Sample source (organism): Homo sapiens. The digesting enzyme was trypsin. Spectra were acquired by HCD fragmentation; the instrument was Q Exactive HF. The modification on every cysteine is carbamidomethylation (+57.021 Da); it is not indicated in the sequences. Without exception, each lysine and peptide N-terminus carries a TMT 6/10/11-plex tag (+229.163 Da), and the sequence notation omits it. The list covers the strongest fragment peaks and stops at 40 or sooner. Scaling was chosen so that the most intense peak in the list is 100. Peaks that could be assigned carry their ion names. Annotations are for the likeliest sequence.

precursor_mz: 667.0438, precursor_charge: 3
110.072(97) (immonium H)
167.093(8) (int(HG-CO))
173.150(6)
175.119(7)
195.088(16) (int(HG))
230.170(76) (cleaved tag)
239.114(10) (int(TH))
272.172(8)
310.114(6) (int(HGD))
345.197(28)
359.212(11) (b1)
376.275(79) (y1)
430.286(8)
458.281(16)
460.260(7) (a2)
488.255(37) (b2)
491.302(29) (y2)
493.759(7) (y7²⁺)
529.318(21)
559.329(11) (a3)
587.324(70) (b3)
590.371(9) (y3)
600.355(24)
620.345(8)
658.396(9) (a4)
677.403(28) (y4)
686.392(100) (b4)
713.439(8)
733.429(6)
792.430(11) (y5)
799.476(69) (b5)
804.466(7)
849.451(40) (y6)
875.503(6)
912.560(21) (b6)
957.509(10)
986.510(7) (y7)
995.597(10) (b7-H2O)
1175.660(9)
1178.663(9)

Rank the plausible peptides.
1) EEVVLLTHGDSVDK, probability 0.99
Probably co-isolated: DLAALEDK (2+), giving b2 458.281; b3 529.318; b4 600.355; y3 620.345; b5 713.439; y4 733.429; y5 804.466; y6 875.503; b7 957.509